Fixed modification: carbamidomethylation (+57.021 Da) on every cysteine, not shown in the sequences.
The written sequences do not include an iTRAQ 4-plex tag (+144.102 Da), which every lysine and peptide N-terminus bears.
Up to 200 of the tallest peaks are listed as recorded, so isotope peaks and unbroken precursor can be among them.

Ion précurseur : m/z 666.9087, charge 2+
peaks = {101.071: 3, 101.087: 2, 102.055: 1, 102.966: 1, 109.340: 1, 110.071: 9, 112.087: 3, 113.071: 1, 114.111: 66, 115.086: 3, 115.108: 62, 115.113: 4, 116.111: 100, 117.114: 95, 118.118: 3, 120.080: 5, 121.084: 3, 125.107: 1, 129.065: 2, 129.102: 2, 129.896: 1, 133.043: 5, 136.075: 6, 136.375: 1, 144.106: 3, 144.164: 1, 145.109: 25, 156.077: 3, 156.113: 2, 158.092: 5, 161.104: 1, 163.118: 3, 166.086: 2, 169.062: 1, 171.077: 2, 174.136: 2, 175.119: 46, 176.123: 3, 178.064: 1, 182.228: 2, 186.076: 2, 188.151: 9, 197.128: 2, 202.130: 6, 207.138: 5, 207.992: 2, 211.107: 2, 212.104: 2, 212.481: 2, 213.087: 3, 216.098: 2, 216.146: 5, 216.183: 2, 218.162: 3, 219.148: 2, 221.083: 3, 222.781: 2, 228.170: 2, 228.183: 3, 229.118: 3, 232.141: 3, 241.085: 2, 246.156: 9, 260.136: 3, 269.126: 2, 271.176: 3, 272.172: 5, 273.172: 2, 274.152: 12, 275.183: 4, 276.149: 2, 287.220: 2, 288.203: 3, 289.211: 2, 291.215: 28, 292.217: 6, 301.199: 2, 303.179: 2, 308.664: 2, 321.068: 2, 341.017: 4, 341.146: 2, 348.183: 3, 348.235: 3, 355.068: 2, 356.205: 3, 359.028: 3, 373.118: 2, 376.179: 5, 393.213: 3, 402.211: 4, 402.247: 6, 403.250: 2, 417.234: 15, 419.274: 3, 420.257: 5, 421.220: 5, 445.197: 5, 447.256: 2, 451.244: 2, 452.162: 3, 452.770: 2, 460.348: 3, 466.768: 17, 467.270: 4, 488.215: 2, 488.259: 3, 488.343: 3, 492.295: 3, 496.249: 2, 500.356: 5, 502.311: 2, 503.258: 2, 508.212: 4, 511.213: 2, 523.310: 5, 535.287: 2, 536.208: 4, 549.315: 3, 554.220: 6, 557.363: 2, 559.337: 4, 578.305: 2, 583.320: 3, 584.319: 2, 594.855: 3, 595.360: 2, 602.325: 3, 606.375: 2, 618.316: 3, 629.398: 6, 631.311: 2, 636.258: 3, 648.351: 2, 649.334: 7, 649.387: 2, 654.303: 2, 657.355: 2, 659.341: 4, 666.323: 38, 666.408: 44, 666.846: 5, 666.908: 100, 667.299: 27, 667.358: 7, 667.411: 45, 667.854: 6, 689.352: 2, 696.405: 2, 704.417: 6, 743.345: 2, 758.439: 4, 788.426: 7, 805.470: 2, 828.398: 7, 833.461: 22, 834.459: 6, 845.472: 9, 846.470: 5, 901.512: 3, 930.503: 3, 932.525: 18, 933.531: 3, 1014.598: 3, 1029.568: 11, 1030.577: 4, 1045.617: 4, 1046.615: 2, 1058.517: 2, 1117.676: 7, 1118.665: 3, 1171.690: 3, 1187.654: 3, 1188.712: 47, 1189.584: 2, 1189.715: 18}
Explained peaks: tag reporter = 116.111; precursor++ = 666.908; tag reporter = 117.114; tag reporter = 114.111; tag reporter = 115.108; y1 = 175.119; precursor++ isotope = 667.411; whole tag = 145.109; b5 = 833.461; b6 = 932.525; b6++ = 466.768; b5++ = 417.234; y7 = 845.472; a1 = 188.151; y8 = 1117.676; b5 isotope = 834.459; y5 = 629.398; b4 = 704.417; y1-NH3 = 158.092; y4 = 500.356; b1 = 216.146; y7 isotope = 846.470; b7++ = 523.310; y6 = 758.439; y8++ = 559.337; tag reporter = 115.113; b7 = 1045.617; b6++ isotope = 467.270; y2-NH3 = 271.176; b2 = 488.343; y2 = 288.203; tag reporter isotope = 118.118; b6 isotope = 933.531; imm. R-NH3 = 112.087; y1 isotope = 176.123; a2 = 460.348; b3-H2O = 557.363; a5 = 805.470; b7 isotope = 1046.615; imm. E = 102.055
Matches:
- AKSEEVILR (prob. 0.99)
Modified residues: only the fixed ones
Mass error: +0.9 ppm
Backbone bonds with an ion: 8 of 8
Protein match: Acrosin-binding protein (Acrbp, Q3V140)
Position in protein: 518-526
Protein's organism: Mus musculus
Precursor neutral mass: 1331.803 Da

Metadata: Species of origin: Mus musculus. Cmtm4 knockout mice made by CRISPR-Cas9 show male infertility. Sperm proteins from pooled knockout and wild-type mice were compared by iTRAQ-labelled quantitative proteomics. Sample details: material: sperm; itraq mix: Cmtm4 knockout and wild type. The protease used was trypsin. The mass spectrometer was Q Exactive.